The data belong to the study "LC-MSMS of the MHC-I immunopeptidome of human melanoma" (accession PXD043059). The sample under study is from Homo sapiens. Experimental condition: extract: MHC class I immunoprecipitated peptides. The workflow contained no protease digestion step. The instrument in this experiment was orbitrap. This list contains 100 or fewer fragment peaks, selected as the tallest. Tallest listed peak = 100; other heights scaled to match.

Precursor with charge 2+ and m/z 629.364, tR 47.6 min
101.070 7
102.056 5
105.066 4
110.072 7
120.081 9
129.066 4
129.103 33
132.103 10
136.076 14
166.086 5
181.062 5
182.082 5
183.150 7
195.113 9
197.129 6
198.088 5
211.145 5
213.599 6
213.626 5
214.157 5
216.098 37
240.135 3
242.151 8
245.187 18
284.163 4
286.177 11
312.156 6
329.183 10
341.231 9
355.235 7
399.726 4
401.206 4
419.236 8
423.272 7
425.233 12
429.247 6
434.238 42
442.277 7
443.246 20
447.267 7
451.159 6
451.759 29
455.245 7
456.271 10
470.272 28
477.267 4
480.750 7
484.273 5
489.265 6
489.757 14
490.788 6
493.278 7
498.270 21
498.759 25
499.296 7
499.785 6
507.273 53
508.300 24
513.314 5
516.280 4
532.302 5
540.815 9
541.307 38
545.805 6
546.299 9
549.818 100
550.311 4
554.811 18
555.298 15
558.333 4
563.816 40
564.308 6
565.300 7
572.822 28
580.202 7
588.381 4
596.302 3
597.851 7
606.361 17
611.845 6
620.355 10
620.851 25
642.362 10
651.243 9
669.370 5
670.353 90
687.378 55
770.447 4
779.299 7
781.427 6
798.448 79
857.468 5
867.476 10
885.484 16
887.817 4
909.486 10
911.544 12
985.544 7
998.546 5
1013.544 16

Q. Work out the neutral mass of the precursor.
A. Applying (m/z − 1.00728) × 2 yields 1256.713 Da.

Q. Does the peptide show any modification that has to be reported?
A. No reportable modification.

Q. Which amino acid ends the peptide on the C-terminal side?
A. Leucine or isoleucine, symbol L/I.

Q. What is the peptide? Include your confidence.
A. RLAEAEKSQLI, probability 0.99

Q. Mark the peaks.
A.
* 132.103 = y1
* 245.187 = y2
* 588.381 = y5
* 341.231 = b3
* 470.272 = b4
* 541.307 = b5
* 670.353 = b6
* 798.448 = b7
* 399.726 = b7²⁺
* 885.484 = b8
* 443.246 = b8²⁺
* 1013.544 = b9
* 507.273 = b9²⁺
* 563.816 = b10²⁺
* 355.235 = y3-H2O
* 286.177 = y5-NH3²⁺
* 770.447 = y7-H2O
* 781.427 = b7-NH3
* 867.476 = b8-H2O
* 434.238 = b8-H2O²⁺
* 498.270 = b9-H2O²⁺
* 498.759 = b9-NH3²⁺
* 554.811 = b10-H2O²⁺
* 555.298 = b10-NH3²⁺
* 442.277 = a4
* 513.314 = a5
* 642.362 = a6
* 985.544 = a9
* 620.355 = precursor-H2O²⁺
* 620.851 = precursor-NH3²⁺
* 198.088 = int(SQ-H2O)
* 214.157 = int(QL-CO)
* 216.098 = int(SQ)
* 242.151 = int(QL)
* 329.183 = int(AEK)
* 101.070 = imm(Q)
* 102.056 = imm(E)

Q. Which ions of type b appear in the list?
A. b3, b4, b5, b6, b7, b8, b9 and b10.

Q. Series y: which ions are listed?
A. y1, y2 and y5.

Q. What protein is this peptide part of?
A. Flotillin-1 (FLOT1, O75955), residues 296 to 306.

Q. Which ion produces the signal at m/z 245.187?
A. m/z 245.187 is y2: the last 2 residues (LI), charge 1+.